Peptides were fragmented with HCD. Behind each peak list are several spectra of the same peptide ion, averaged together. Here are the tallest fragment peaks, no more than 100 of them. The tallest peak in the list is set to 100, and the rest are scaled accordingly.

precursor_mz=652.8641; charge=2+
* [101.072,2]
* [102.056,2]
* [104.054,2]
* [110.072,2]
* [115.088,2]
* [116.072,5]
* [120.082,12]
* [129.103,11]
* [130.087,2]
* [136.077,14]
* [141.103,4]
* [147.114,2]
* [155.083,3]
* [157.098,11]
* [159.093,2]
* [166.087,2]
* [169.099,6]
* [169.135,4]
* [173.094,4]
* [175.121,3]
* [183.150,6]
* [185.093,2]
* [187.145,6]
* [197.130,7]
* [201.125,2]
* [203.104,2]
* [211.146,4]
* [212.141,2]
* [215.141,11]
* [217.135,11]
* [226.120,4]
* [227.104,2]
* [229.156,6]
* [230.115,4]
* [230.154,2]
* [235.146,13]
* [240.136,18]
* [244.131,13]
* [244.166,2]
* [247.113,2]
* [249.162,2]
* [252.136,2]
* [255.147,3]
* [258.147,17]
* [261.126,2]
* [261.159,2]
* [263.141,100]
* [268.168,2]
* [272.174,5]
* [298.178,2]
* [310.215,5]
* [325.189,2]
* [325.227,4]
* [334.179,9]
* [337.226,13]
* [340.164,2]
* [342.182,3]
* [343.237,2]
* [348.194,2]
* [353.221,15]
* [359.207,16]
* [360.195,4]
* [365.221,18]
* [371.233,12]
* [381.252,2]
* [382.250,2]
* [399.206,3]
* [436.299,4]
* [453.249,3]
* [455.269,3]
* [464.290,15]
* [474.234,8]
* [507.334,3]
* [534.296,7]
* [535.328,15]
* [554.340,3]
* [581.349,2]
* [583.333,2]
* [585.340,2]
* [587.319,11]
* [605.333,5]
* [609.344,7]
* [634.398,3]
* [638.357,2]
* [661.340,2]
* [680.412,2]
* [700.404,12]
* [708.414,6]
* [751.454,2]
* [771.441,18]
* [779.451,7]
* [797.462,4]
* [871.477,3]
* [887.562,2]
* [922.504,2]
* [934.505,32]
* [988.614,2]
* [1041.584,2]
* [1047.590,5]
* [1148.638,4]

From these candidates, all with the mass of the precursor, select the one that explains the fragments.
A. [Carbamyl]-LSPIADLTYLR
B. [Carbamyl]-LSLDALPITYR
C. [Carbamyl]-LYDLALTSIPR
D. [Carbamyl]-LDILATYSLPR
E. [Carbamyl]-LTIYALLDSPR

[Carbamyl]-LTIYALLDSPR, candidate E.

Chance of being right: 0.99
Peak identities: [(175.121, "y(1)"), (272.174, "y(2)"), (359.207, "y(3)"), (474.234, "y(4)"), (587.319, "y(5)"), (700.404, "y(6)"), (771.441, "y(7)"), (934.505, "y(8)"), (1047.590, "y(9)"), (1148.638, "y(10)"), (157.098, "b(1)"), (258.147, "b(2)"), (371.233, "b(3)"), (534.296, "b(4)"), (605.333, "b(5)"), (255.147, "y(2)-NH3"), (342.182, "y(3)-NH3"), (240.136, "b(2)-H2O"), (353.221, "b(3)-H2O"), (129.103, "a(1)"), (230.154, "a(2)"), (343.237, "a(3)"), (348.194, "internal IYA"), (136.077, "Y immonium")]